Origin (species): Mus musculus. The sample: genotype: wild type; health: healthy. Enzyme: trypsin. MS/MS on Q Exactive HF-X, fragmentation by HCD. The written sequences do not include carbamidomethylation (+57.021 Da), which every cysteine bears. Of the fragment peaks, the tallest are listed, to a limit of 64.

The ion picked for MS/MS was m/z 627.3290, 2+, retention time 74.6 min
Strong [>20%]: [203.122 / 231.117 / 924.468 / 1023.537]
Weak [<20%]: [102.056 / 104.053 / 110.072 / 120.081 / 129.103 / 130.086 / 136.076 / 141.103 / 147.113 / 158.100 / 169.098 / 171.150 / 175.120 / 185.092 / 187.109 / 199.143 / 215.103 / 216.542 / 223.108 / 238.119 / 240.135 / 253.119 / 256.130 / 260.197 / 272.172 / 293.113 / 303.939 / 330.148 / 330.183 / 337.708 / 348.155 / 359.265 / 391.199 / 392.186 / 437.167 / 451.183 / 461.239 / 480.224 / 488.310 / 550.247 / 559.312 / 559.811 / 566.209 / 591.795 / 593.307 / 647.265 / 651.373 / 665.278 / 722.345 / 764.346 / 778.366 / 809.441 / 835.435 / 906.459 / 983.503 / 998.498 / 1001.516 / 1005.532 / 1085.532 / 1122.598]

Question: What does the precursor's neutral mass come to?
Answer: 1252.643 Da, from (m/z − 1.00728) × 2.

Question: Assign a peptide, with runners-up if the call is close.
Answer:
#1 MVVDSAYEVIK (99%)

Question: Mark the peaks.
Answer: 102.056: immonium E, 104.053: immonium M, 129.103: y1-H2O+, 130.086: y1-NH3+, 136.076: immonium Y, 147.113: y1+, 171.150: int VV-CO, 187.109: int VD-CO, 199.143: int VV, 203.122: a2+, 215.103: int VD, 231.117: b2+, 260.197: y2+, 293.113: int YE, 330.183: b3+, 359.265: y3+, 437.167: int DSAY, 451.183: int SAYE, 488.310: y4+, 651.373: y5+, 809.441: y7+, 906.459: y8-H2O+, 924.468: y8+, 1005.532: y9-H2O+, 1023.537: y9+, 1122.598: y10+

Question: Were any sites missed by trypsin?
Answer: No, none.

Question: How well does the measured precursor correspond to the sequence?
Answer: Calculated m/z 627.3259 implies an error of +4.9 ppm.